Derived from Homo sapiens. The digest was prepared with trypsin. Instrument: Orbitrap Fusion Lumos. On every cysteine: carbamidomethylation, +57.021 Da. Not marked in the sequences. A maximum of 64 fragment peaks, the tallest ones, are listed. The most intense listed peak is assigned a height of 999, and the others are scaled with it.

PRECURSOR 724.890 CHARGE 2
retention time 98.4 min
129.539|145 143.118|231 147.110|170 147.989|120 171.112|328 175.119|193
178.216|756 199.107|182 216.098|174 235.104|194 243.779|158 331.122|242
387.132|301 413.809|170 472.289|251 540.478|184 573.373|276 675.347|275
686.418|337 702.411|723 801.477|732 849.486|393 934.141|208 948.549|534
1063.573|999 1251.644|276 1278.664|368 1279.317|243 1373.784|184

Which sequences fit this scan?
* VASQDFVESVLVR (firm)

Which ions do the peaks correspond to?
a2 (143.118); b2 (171.112); y1 (175.119); internal SQ (216.098); internal SQD (331.122); y5 (573.373); y12^2 (675.347); y6 (702.411); y7 (801.477); y8 (948.549); y9 (1063.573); y11 (1278.664)